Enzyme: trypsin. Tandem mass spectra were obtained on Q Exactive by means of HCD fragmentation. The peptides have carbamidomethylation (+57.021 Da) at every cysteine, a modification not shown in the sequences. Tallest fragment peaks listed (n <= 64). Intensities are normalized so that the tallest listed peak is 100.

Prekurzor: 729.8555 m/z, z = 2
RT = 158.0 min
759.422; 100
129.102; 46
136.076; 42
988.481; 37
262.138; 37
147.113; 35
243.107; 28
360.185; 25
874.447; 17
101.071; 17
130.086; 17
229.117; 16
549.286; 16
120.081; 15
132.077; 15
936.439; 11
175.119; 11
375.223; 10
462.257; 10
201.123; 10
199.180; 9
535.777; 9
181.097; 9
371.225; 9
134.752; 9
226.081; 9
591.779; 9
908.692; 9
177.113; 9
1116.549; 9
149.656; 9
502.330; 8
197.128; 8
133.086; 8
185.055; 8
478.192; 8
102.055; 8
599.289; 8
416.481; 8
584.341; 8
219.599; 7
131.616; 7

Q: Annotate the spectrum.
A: {"147.113": "y1", "262.138": "y2", "375.223": "y3", "462.257": "y4", "549.286": "y5", "759.422": "y7", "874.447": "y8", "988.481": "y9", "1116.549": "y10", "229.117": "b2", "129.102": "y1-H2O", "130.086": "y1-NH3", "201.123": "a2", "243.107": "internal NQ", "101.071": "imm. Q"}

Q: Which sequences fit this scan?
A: IDNQNDPLSSLDK
Estimated probability: 0.99
Close rivals: none close

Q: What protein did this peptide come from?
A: adenylate cyclase (TRIADDRAFT_31746, B3S9N0, Trichoplax adhaerens), residues 452 to 464.

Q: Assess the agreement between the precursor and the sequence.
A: Compared with the calculated m/z (729.8572), the error amounts to -2.3 ppm.